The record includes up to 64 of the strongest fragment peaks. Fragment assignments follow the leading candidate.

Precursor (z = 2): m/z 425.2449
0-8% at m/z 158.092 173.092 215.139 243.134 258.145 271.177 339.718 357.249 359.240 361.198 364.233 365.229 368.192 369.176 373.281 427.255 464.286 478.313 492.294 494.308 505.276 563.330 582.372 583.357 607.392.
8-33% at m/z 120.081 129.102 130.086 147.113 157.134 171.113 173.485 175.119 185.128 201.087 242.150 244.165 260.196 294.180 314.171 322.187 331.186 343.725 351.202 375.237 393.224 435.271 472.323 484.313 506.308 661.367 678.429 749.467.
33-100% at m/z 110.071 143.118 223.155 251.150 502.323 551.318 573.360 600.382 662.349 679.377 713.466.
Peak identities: F immonium 120.081, y1-H2O 129.102, y1-NH3 130.086, a2 143.118, y1 147.113, b2 171.113, int(SLG) 258.145, a3 271.177, y2 294.180, y6-H2O^2 331.186, y3 351.202, b4-H2O 368.192, b4-NH3 369.176, y4 464.286, y5 551.318, y6-H2O 661.367, y6-NH3 662.349, y6 679.377
Assignment: AVQSLGFK (confident)
Mods: none
Elemental formula: C39H64N10O11
Explained intensity: 36%
Protein match: ATP-grasp domain-containing protein (CHLRE_13g582800v5, A0A2K3D0I5)
Taxon: Chlamydomonas reinhardtii
Observed mass: 848.475 Da
Order not fixed by the main ion series: A1-V2

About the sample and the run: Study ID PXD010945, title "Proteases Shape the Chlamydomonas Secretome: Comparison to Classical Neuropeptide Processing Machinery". Source species: Chlamydomonas reinhardtii. Sample conditions: material: soluble secretome of mating gametes; extract: SDS-PAGE gel slice, tryptic digest. The enzyme used for digestion was trypsin. The mass spectrometer was Orbitrap Fusion.